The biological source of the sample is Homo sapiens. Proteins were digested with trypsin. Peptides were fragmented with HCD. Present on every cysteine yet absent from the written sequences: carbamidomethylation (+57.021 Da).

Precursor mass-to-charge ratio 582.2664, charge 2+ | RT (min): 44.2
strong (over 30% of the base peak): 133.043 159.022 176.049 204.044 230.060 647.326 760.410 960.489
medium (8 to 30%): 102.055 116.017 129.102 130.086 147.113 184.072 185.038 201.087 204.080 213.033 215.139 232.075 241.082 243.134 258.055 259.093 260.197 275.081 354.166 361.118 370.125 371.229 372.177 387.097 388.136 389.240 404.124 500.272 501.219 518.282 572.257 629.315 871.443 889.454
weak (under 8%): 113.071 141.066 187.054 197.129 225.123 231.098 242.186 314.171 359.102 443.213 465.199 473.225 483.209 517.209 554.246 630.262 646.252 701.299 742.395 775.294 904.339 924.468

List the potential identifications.
(+43.01)-CAELEEELK
Chance of being right: 99%

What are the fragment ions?
imm. E = 102.06 | y(1)-H2O = 129.10 | y(1)-NH3 = 130.09 | imm. C(cam) = 133.04 | y(1) = 147.11 | a(1) = 176.05 | int(AE) = 201.09 | b(1) = 204.04 | int(EL-CO) = 215.14 | int(EL-H2O) = 225.12 | int(EE-CO) = 231.10 | int(EE-H2O) = 241.08 | y(2)-H2O = 242.19 | int(EL) = 243.13 | int(EE) = 259.09 | y(2) = 260.20 | b(2) = 275.08 | int(AEL) = 314.17 | int(ELE-H2O) = 354.17 | int(EEE-H2O) = 370.13 | y(3)-H2O = 371.23 | int(ELE) = 372.18 | int(EEE) = 388.14 | y(3) = 389.24 | b(3) = 404.12 | int(AELE) = 443.21 | y(4)-H2O = 500.27 | int(ELEE) = 501.22 | b(4) = 517.21 | y(4) = 518.28 | y(5)-H2O = 629.32 | b(5) = 646.25 | y(5) = 647.33 | y(6)-H2O = 742.40 | y(6) = 760.41 | b(6) = 775.29 | y(7)-H2O = 871.44 | y(7) = 889.45 | b(7) = 904.34 | y(8) = 960.49

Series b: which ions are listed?
b1, b2, b3, b4, b5, b6 and b7.

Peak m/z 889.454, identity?
What appears at m/z 889.454 is y(7), namely the last 7 residues (ELEEELK), charge 1+.

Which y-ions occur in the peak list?
y1, y2, y3, y4, y5, y6, y7 and y8.

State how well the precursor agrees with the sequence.
The expected m/z is 582.2661, making the error +0.6 ppm.